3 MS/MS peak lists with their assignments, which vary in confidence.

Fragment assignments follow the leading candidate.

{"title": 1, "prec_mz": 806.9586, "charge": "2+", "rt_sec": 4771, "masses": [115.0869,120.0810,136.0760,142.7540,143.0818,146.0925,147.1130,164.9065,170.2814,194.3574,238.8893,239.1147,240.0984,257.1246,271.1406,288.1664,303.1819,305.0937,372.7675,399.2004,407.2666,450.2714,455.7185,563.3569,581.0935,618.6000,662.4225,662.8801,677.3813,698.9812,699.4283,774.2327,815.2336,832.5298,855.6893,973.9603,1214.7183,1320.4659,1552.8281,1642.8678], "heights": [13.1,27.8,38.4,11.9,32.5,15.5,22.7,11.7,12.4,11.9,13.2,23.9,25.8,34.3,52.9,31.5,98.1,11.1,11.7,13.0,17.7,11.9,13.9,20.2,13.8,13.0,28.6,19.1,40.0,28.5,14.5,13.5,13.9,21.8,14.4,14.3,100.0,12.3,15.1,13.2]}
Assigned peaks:
147.11 → y1+ +K
407.27 → y3+ +FL
563.36 → y5+ +GV
662.42 → y6+ +V
832.53 → y8+ +AV
1214.72 → y12+
143.08 → b2+ +AA
271.14 → b3+ +Q
399.20 → b4+ +Q
662.88 → y13-H2O++
115.09 → a2+
120.08 → immonium F
Candidate: AAQQPDGLAVVGVFLK
Est. probability: 0.99
Molecular formula: C74H121N19O21 | Calculated monoisotopic mass: 1611.8984 Da | Intensity explained: 39% | Cleavages seen: 8 of 15 | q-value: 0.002

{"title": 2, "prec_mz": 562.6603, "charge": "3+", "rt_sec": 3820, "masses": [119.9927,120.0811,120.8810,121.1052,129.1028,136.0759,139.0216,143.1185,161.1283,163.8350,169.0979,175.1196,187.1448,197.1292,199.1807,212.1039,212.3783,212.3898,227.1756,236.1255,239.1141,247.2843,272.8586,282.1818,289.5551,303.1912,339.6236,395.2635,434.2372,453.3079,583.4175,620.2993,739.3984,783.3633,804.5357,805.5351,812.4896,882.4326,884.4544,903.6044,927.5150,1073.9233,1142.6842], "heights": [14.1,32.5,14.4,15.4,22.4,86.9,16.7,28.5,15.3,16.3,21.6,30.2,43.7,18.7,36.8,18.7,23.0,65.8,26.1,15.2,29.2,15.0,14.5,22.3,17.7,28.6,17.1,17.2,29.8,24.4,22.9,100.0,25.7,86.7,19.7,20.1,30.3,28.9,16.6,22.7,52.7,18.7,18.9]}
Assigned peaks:
175.12 → y1+ +R
434.24 → y4+ +ATS
620.30 → y6+ +GE
783.36 → y7+ +Y
882.43 → y8+ +V
169.10 → b2+ +PA
282.18 → b3+ +L
804.54 → b8+
903.60 → b9+ +V
197.13 → b4-NH3++
395.26 → int PLAL
136.08 → immonium Y
805.54 → b8+ isotope
Candidate: PALKPLALVYGEATSR
Est. probability: 0.90
Molecular formula: C77H128N20O22 | Calculated monoisotopic mass: 1684.9512 Da | Intensity explained: 41% | Cleavages seen: 7 of 15 | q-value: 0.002

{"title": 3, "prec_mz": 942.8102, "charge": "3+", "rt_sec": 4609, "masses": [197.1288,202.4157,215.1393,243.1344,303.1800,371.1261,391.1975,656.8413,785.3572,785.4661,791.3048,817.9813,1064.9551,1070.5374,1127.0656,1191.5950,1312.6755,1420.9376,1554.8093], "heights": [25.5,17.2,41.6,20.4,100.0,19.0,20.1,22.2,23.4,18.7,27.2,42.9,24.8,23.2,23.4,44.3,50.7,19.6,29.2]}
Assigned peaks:
1312.68 → y11+
656.84 → y11++
1554.81 → y13+ +Q[Deamidated]I
1070.54 → y18++
1127.07 → y19++ +I
1191.60 → y20++ +E
243.13 → b2+ +EL
215.14 → a2+
Candidate: ELTTEIDNNIEQ[Deamidated]ISSYKSEITELR
Est. probability: 0.50
Could also be: ELTTEIDNN[Deamidated]IEQISSYKSEITELR (0.15); ELTTEIDN[Deamidated]NIEQISSYKSEITELR (0.15); something else (0.20)
The peaks do not settle the modification site.

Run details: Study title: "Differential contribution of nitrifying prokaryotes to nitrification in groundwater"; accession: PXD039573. Organism(s): Escherichia coli. The study asks how complete ammonia oxidizers (comammox Nitrospira), ammonia-oxidizing bacteria and archaea contribute to nitrification in oligotrophic carbonate-rock groundwater with different ammonium and oxygen levels. Metaproteomics of filtered groundwater biomass from four wells (oxic and oxygen-deficient aquifers) was used to confirm in situ expression of nitrification proteins, alongside qPCR, amplicon, metagenomic and 15N-incubation data. Proteolysis: trypsin. Data were collected with HCD fragmentation on Q Exactive HF.